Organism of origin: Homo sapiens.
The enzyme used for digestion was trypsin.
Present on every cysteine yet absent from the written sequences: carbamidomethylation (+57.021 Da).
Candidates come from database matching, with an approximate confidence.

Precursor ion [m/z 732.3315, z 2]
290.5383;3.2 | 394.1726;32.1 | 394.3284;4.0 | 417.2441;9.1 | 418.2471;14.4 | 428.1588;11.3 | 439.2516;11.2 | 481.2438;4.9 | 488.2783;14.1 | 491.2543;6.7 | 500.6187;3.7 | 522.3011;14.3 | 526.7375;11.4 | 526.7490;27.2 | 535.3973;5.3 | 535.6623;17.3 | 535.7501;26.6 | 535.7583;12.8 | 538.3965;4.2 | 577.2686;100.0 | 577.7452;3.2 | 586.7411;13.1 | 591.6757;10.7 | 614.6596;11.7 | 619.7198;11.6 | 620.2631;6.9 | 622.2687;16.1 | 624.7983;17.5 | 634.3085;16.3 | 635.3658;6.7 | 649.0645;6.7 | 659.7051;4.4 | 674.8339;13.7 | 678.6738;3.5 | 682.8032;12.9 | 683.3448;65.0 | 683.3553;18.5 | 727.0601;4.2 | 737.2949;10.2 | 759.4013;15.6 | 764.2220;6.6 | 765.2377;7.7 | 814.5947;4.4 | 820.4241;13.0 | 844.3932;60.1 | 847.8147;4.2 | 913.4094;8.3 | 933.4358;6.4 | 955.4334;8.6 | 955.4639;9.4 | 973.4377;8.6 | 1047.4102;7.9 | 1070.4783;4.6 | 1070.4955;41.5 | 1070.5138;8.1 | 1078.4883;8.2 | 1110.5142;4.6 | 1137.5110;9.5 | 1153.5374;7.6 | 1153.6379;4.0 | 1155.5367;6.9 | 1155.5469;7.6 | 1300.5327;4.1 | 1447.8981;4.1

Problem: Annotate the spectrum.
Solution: y(3) +ELR (417.2441); y(4) +A (488.2783); y(6) +LY(ph) (844.3932); y(7) +E (973.4377); y(8) +P (1070.4955); y(8)²⁺ (535.7501); y(10)²⁺ +LT(ph) (682.8032); b(3) +VLT(ph) (394.1726); b(5) +PE (620.2631); b(8) +LY(ph)A (1047.4102); y(7)-H2O (955.4334); y(8)-H2O²⁺ (526.7490); y(9)-H3PO4 (1153.5374); y(9)-H3PO4²⁺ (577.2686); b(5)-H3PO4 (522.3011); b(6)-H3PO4 (635.3658); b(9)-H3PO4 (1078.4883); precursor-H3PO4²⁺ (683.3448); internal LY(ph)A (428.1588)

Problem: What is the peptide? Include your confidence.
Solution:
  VLT(ph)PELY(ph)AELR: confident, 99%